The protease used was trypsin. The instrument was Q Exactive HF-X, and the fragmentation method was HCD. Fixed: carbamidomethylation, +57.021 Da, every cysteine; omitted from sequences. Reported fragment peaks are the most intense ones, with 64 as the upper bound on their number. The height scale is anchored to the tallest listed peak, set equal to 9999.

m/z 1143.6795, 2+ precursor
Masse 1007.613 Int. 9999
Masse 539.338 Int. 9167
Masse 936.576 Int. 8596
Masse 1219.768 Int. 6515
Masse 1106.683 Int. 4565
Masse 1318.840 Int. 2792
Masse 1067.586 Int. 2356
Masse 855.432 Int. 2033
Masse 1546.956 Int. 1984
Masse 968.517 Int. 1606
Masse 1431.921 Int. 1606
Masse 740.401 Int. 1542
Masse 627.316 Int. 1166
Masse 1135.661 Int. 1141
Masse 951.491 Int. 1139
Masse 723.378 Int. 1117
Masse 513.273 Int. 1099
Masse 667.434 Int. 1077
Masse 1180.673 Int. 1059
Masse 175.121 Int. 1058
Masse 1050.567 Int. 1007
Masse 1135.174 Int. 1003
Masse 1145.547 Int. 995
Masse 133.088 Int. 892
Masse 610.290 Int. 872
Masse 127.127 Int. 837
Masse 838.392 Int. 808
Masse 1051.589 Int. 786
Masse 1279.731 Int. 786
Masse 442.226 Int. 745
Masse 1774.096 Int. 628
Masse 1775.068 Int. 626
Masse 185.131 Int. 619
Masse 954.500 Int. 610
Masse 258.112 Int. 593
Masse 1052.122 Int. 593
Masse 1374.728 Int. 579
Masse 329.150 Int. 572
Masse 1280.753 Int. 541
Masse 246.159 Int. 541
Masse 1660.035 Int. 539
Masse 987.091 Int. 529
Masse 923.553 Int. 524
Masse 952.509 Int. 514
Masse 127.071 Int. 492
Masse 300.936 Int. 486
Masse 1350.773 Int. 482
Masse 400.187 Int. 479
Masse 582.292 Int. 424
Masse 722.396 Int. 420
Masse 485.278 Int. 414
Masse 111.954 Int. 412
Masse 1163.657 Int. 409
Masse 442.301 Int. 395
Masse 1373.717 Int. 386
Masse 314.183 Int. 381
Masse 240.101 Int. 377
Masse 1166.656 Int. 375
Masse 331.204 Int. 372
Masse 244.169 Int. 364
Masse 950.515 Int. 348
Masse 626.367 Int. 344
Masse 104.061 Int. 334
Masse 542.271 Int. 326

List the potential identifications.
1. LAEQANLDLVLVAPTAKPPVAR, probability 0.99

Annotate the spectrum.
y1 175.121
b2 185.131
int EQ-H2O 240.101
y2 246.159
int EQ 258.112
int AEQ 329.150
int AEQA 400.187
a5 485.278
b5 513.273
y5 539.338
b6-NH3 610.290
b6 627.316
y6 667.434
b7-H2O 722.396
b7-NH3 723.378
b7 740.401
b8 855.432
y9 936.576
b9-NH3 951.491
b9 968.517
y19 2+ 987.091
y10 1007.613
b10-NH3 1050.567
b10 1067.586
y11 1106.683
precursor-NH3 2+ 1135.174
b11 1180.673
y12 1219.768
b12 1279.731
y13 1318.840
b13 1350.773
y14 1431.921
y15 1546.956
y16 1660.035
y17 1774.096